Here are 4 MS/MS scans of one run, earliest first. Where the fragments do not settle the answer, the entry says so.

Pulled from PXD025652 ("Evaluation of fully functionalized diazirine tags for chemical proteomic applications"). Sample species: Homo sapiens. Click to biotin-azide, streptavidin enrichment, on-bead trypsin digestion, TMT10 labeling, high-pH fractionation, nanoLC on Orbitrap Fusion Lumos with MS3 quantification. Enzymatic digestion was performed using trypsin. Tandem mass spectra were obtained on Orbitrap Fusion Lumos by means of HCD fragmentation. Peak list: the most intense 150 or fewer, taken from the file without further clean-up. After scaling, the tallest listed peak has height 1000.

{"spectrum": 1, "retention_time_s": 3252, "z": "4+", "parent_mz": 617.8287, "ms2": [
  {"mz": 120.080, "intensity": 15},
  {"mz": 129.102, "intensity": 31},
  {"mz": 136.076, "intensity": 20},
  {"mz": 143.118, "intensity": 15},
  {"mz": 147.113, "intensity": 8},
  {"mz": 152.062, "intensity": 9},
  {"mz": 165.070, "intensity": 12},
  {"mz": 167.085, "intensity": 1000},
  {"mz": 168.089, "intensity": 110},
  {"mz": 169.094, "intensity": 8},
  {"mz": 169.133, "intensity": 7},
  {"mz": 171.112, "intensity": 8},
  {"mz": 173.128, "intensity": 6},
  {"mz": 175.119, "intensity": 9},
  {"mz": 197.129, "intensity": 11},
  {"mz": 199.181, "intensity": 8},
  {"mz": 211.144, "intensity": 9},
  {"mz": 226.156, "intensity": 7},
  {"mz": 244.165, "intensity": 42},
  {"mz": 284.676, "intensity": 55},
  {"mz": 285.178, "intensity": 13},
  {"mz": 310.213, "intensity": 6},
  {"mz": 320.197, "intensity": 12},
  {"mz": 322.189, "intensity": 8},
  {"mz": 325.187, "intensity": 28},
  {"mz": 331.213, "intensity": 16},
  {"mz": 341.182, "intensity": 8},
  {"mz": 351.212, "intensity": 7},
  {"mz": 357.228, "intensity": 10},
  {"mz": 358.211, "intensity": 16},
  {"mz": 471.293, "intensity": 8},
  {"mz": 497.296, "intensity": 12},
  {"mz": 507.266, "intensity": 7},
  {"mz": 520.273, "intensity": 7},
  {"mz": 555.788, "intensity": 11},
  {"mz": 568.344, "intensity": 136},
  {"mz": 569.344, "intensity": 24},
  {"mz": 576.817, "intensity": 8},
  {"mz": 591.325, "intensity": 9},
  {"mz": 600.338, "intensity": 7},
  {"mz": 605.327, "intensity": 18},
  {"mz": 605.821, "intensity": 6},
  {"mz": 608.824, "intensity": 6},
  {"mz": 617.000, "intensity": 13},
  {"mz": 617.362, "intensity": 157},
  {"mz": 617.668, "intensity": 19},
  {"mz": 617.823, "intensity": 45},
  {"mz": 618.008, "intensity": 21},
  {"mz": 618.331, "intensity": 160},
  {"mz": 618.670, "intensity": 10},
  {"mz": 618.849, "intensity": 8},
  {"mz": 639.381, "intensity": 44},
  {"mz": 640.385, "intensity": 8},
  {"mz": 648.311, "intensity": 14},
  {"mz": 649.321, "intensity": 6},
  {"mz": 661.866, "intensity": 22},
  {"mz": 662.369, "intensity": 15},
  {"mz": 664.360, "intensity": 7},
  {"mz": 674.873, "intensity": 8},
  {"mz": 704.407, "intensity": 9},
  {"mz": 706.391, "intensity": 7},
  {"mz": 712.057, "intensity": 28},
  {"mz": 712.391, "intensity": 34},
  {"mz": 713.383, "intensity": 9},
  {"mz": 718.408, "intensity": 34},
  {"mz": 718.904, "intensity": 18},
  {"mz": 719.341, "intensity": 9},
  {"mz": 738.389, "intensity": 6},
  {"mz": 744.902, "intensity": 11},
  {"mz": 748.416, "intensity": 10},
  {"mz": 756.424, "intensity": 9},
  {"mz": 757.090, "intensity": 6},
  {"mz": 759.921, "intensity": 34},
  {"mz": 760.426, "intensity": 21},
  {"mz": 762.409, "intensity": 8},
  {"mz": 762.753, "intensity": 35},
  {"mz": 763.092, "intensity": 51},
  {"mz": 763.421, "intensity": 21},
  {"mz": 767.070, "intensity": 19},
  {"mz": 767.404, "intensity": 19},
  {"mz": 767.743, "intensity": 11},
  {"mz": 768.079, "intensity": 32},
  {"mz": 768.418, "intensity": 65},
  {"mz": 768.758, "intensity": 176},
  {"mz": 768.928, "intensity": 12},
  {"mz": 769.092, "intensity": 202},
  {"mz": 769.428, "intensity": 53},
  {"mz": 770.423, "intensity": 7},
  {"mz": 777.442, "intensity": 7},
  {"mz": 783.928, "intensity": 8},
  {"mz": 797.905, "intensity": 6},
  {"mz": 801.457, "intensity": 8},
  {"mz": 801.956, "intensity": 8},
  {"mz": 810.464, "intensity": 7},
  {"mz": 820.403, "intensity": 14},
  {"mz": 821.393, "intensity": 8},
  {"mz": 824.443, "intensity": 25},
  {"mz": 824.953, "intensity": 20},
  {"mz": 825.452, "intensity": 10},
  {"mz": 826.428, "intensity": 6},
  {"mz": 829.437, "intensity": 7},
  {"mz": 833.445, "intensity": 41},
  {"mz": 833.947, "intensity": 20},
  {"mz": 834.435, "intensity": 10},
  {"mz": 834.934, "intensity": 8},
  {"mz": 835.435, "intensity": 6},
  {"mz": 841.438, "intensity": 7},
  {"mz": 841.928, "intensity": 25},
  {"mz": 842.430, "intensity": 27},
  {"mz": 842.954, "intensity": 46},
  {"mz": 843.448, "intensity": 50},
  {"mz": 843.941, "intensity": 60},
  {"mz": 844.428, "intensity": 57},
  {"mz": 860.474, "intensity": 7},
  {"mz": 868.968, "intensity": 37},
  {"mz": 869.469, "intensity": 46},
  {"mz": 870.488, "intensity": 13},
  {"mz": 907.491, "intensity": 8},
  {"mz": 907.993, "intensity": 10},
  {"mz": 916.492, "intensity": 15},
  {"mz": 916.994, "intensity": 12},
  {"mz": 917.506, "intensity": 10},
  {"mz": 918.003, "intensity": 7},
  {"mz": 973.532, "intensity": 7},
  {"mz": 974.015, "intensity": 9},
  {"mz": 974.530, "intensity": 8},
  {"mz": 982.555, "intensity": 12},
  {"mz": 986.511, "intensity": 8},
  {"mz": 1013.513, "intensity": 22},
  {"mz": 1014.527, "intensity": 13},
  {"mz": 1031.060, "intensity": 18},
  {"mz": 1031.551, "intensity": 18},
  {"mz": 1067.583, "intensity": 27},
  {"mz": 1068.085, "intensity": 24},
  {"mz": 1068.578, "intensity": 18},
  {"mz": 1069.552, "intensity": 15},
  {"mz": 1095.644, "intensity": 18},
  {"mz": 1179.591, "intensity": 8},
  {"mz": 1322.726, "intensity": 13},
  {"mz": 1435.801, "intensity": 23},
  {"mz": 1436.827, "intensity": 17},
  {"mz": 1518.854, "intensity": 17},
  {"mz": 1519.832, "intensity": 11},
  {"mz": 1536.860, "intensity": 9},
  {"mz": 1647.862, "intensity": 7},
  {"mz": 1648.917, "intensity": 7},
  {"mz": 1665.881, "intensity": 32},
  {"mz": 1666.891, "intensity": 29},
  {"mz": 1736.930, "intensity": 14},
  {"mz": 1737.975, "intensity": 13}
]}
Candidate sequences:
#1 NELRVAPEEHPTLLTEAPLNPK | strong, 90%
Monoisotopic mass: 2467.3071 Da
Matched intensity: 13%
Termini: one end was not made by the enzyme
Residues the ladder does not order: N1-T12
Assignments: 147.11 -> y1 | 244.17 -> y2 | 358.21 -> y3 | 471.29 -> y4 | 568.34 -> y5 | 284.68 -> y5^2 | 639.38 -> y6 | 320.20 -> y6^2 | 768.42 -> y7 | 869.47 -> y8 | 982.56 -> y9 | 1095.64 -> y10 | 129.10 -> y1-H2O | 226.16 -> y2-H2O | 341.18 -> y3-NH3 | 285.18 -> y5^2 iso1 | 569.34 -> y5 iso1 | 640.39 -> y6 iso1

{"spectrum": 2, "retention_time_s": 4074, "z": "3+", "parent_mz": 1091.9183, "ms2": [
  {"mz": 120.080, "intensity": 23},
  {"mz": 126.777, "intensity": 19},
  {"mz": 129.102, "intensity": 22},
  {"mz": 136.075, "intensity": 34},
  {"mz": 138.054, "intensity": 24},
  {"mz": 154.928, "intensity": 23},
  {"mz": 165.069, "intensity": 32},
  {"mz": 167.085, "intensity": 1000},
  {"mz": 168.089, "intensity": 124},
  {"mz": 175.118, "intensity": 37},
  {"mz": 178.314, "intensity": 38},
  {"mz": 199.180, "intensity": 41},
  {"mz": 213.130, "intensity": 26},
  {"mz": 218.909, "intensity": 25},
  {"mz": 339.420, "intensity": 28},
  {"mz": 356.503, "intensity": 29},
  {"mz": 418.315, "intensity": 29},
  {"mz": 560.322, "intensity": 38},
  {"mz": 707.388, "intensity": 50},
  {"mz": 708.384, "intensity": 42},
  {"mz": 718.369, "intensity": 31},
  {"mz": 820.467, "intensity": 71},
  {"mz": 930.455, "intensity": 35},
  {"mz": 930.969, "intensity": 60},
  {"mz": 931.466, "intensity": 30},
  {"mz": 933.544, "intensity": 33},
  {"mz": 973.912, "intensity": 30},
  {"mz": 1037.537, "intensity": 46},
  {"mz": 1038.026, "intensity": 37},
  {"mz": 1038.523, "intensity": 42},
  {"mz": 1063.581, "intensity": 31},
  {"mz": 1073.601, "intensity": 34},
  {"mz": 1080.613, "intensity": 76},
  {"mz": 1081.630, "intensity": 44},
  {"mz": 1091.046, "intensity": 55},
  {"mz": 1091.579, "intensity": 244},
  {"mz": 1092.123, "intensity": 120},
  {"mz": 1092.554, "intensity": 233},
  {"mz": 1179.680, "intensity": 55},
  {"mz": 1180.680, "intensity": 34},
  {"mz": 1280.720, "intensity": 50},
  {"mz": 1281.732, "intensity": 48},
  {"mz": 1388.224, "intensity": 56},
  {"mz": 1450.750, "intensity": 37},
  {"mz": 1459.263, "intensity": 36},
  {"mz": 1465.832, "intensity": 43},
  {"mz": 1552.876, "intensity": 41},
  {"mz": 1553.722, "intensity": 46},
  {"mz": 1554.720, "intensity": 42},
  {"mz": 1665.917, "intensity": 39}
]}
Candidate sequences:
#1 LLQAATNYHNGHTGQLSAITVFLLFGGSLAR with an M+3 precursor | weak, 45%
#2 LLQAATNYHN(+0.98)GHTGQLSAITVFLLFGGSLAR with an M+2 precursor | very weak, 35%
#3 LLQAATN(+0.98)YHNGHTGQLSAITVFLLFGGSLAR with an M+2 precursor | very weak, 5%
A deamidated peptide is hard to tell from a heavier isotope of the unmodified one.
Assignments (first sequence): 175.12 -> y1 | 560.32 -> y6 | 707.39 -> y7 | 820.47 -> y8 | 933.54 -> y9 | 1080.61 -> y10 | 1179.68 -> y11 | 1280.72 -> y12 | 1063.58 -> y10-NH3 | 930.46 -> b18-H2O^2 | 1037.54 -> b20-H2O^2 | 1038.03 -> b20-NH3^2 | 199.18 -> a2 | 120.08 -> immonium F | 136.08 -> immonium Y | 1038.52 -> b20-NH3^2 iso1 | 1180.68 -> y11 iso1 | 1281.73 -> y12 iso1

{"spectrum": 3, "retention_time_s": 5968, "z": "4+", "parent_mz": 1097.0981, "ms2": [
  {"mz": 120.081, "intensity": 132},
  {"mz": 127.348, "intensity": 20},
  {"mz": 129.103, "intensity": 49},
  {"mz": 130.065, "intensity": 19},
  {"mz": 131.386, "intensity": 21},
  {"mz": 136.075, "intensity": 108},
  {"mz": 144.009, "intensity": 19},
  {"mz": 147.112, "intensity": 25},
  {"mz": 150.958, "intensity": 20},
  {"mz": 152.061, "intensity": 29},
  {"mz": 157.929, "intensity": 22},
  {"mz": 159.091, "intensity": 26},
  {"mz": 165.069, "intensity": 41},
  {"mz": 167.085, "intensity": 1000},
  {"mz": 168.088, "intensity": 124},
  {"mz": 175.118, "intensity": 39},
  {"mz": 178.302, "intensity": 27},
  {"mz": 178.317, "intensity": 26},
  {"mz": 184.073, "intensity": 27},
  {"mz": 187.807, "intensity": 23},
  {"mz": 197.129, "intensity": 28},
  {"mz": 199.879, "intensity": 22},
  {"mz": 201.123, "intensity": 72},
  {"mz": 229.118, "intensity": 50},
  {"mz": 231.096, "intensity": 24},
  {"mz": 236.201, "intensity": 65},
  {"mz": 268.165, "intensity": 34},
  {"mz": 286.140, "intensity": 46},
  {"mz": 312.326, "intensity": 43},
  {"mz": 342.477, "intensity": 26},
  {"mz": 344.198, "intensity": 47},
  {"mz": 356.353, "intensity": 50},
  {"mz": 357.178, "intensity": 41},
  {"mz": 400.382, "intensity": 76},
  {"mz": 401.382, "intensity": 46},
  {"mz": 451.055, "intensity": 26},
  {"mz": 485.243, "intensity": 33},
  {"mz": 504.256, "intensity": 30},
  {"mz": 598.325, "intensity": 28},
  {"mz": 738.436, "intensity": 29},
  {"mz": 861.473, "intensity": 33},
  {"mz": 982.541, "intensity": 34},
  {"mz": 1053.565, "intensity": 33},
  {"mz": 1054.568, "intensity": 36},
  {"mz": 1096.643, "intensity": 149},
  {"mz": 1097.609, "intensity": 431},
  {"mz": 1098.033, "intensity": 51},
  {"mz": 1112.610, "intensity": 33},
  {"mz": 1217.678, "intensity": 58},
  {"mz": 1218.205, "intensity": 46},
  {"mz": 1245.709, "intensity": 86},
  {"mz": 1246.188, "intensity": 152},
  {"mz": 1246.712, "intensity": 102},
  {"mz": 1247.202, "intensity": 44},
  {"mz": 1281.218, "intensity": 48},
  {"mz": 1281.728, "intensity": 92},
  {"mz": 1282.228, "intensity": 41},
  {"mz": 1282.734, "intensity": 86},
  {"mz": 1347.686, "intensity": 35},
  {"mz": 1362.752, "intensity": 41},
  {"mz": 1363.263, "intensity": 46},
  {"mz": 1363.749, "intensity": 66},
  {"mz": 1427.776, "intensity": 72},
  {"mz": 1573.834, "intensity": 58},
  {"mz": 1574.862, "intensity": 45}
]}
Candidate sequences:
#1 DLGAQISWVTVFLTEYAGPLFIYLLFYFRVPFIYGHK with an M+1 precursor | strong, 90%
Monoisotopic mass: 4383.3176 Da
Matched intensity: 28%
Residues the ladder does not order: D1-L2, S7-E15, G18-L25, F26-V30, P31-I33, Y34-H36
Assignments: 147.11 -> y1 | 504.26 -> y4 | 861.47 -> y7 | 1573.83 -> y12 | 1245.71 -> y20^2 | 1281.22 -> y21^2 | 1362.75 -> y22^2 | 229.12 -> b2 | 286.14 -> b3 | 357.18 -> b4 | 485.24 -> b5 | 598.33 -> b6 | 129.10 -> y1-H2O | 201.12 -> a2 | 268.17 -> internal-GPL | 344.20 -> internal-VPF | 120.08 -> immonium F | 136.08 -> immonium Y | 159.09 -> immonium W | 1281.73 -> y21^2 iso1 | 1282.23 -> y21^2 iso2 | 1282.73 -> y21^2 iso3 | 1363.26 -> y22^2 iso1

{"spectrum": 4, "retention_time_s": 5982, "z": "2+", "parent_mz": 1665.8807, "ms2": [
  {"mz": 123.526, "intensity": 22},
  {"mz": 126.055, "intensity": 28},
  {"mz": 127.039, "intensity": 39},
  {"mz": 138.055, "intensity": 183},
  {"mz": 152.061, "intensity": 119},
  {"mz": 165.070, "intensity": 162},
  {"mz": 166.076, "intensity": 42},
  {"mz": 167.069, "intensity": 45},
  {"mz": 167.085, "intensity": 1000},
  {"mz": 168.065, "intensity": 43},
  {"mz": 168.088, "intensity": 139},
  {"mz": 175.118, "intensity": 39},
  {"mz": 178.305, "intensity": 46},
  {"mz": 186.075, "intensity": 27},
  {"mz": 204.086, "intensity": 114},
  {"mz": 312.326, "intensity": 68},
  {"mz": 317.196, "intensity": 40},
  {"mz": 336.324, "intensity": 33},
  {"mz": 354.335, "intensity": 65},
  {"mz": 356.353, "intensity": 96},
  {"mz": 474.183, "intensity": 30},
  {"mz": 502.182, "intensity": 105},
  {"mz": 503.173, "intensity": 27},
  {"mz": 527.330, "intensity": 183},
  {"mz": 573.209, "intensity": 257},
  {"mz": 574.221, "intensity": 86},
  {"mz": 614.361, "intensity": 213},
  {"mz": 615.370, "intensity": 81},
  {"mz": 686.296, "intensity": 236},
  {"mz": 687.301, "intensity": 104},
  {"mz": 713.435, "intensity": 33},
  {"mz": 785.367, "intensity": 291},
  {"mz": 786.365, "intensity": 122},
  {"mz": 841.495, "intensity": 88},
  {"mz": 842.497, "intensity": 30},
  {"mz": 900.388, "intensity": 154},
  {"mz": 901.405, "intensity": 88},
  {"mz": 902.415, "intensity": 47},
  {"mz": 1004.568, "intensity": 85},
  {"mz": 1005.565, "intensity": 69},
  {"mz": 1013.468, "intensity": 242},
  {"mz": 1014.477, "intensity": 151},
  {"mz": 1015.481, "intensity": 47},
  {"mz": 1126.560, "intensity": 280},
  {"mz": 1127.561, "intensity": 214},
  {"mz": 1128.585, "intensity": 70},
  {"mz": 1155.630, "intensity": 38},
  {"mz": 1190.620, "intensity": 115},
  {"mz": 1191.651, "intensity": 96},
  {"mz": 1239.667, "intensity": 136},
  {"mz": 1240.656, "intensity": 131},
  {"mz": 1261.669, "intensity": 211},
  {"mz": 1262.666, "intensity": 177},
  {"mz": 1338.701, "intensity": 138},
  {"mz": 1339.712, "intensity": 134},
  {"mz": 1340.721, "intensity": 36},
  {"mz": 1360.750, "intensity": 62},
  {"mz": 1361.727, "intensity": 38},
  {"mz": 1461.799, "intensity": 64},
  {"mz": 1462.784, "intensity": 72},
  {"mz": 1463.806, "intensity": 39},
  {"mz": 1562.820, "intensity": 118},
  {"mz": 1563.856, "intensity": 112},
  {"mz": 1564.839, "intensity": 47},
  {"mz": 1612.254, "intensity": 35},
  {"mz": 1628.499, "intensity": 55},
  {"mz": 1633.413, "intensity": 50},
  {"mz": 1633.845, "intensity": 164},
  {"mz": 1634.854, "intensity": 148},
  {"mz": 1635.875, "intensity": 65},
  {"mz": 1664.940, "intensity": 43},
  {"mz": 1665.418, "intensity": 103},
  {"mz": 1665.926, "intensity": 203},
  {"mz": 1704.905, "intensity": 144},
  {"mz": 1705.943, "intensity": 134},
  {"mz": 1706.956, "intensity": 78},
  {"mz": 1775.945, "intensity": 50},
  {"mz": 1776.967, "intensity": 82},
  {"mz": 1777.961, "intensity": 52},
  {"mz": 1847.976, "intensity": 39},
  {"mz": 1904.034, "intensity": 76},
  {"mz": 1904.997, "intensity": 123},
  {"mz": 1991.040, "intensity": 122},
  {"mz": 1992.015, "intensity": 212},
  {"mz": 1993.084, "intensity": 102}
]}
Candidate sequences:
#1 Q(+0.98)MGWALVDLLLVSGAAAATTVAWYQVSPLAAR | moderate, 75%
#2 QMGWALVDLLLVSGAAAATTVAWYQVSPLAAR with an M+1 precursor | very weak, 10%
A deamidated peptide is hard to tell from a heavier isotope of the unmodified one.
Assignments (first sequence): 175.12 -> y1 | 317.20 -> y3 | 527.33 -> y5 | 614.36 -> y6 | 713.44 -> y7 | 841.50 -> y8 | 1004.57 -> y9 | 1190.62 -> y10 | 1261.67 -> y11 | 1360.75 -> y12 | 1461.80 -> y13 | 1562.82 -> y14 | 1633.85 -> y15 | 1704.91 -> y16 | 1775.95 -> y17 | 1904.03 -> y19 | 1991.04 -> y20 | 1128.59 -> b10 | 615.37 -> y6 iso1 | 842.50 -> y8 iso1 | 1005.57 -> y9 iso1 | 1262.67 -> y11 iso1 | 1634.85 -> y15 iso1